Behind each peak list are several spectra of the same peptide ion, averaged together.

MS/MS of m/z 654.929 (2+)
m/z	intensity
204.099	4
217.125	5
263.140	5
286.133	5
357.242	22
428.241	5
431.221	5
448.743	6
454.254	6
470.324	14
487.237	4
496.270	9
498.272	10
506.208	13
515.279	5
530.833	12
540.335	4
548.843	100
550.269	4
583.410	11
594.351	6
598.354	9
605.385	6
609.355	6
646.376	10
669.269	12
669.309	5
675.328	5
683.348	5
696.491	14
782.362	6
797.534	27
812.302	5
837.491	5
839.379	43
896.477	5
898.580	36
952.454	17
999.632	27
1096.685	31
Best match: VLPTTTIILPLK, secure, 99%
Modified residues: none | Chemical formula: C63H113N13O16 | Monoisotopic mass: 1307.8428 Da | Cleavages seen: 9 of 11 | Order not shown by the fragments: P10-K12
Marked peaks:
357.242 → y(3)
470.324 → y(4)
540.335 → y(10)-NH3^2
548.843 → y(10)^2
583.410 → y(5)
605.385 → y(11)^2
696.491 → y(6)
797.534 → y(7)
898.580 → y(8)
999.632 → y(9)
1096.685 → y(10)

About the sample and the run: The sample comes from Zea mays. Peptide fragmentation: CID.